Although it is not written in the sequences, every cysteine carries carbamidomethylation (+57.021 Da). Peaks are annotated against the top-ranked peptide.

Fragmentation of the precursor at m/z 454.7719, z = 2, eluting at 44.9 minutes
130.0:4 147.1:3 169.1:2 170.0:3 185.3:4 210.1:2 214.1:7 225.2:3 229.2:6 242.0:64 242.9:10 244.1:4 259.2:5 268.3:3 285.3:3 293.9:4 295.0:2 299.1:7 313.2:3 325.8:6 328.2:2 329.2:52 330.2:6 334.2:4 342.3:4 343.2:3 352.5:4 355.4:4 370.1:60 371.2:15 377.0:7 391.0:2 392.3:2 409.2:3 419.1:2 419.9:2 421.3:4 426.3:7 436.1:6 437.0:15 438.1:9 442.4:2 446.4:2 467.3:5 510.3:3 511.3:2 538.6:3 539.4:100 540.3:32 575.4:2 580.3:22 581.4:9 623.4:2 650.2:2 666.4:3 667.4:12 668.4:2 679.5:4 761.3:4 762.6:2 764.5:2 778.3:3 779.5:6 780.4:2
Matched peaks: 329.2 is y3, 539.4 is y5, 667.4 is y6, 242.0 is b3, 370.1 is b4, 467.3 is b5, 580.3 is b6, 371.2 is b4 iso1, 540.3 is y5 iso1, 581.4 is b6 iso1, 668.4 is y6 iso1
Candidate: AGIQPIPGR, probability 99%
Precursor error: +5.8 ppm; Share of listed intensity explained: 64%; Precursor neutral mass: 907.529 Da; Residues whose order the peaks leave open: A1-I3, P7-R9

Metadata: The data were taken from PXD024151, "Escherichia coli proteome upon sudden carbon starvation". Source organism: Escherichia coli. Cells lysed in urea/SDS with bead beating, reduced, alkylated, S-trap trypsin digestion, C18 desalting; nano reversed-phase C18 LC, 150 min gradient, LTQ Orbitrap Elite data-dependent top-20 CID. The sample: material: cells. Digestion protease: trypsin. Precursors were fragmented using CID; instrument: LTQ Orbitrap Elite. Fragment tolerance: 0.5 m/z.